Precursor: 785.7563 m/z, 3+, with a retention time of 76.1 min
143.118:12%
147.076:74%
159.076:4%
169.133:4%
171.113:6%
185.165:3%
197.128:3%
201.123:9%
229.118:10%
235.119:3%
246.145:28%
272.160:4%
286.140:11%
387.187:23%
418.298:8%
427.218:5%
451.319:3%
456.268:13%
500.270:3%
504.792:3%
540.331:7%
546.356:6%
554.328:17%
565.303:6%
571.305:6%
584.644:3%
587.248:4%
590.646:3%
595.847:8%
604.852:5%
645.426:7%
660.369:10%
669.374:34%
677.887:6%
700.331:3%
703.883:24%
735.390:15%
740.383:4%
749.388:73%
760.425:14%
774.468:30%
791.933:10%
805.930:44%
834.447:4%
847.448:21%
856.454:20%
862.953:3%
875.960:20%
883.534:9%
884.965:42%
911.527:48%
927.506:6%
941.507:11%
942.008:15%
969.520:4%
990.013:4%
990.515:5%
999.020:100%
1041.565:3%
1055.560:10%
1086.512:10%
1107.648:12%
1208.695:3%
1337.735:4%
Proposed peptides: {"[+304.2071]-LQVEHPVTEC[+57.0215]ITGLDLVQ": "near certain"}
Elemental formula: C97[13C]7H172N24[15N]2O33S; Calculated mass: 2354.2476 Da; Precursor mass error: -0.2 ppm; Intensity explained: 85%; Cleavages seen: 17 of 17; Peptide ends: one end was not made by the enzyme; Order not fixed by the main ion series: none
Marked peaks: 147.076 = y1 +Q, 246.145 = y2 +V, 418.298 = b1 +[+304.2071]-L, 546.356 = b2 +Q, 645.426 = b3 +V, 774.468 = b4 +E, 911.527 = b5 +H, 456.268 = b5²⁺, 504.792 = b6²⁺ +P, 1107.648 = b7 +V, 554.328 = b7²⁺, 1208.695 = b8 +T, 604.852 = b8²⁺, 1337.735 = b9 +E, 669.374 = b9²⁺, 749.388 = b10²⁺ +C[+57.0215], 805.930 = b11²⁺ +I, 856.454 = b12²⁺ +T, 884.965 = b13²⁺ +G, 941.507 = b14²⁺ +L, 999.020 = b15²⁺ +D, 1055.560 = b16²⁺ +L, 229.118 = y2-NH3, 595.847 = b8-H2O²⁺, 660.369 = b9-H2O²⁺, 740.383 = b10-H2O²⁺, 847.448 = b12-H2O²⁺, 875.960 = b13-H2O²⁺, 990.013 = b15-H2O²⁺, 990.515 = b15-NH3²⁺, 883.534 = a5, 143.118 = GL-CO internal, 159.076 = TG internal, 169.133 = PV-CO internal, 171.113 = GL internal, 197.128 = PV internal, 201.123 = VT internal, 235.119 = HP internal, 272.160 = ITG internal, 286.140 = GLD internal, 387.187 = TGLD internal, 427.218 = PVTE internal, 587.248 = PVTEC[+57.0215] internal, 700.331 = PVTEC[+57.0215]I internal, 942.008 = b14²⁺+i

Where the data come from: The biological source of the sample is Mus musculus. Conditions of this sample: extract: streptavidin-enriched biotinylated proteins; fraction: fraction 4. Protease for the digest: trypsin. Fragmentation | HCD.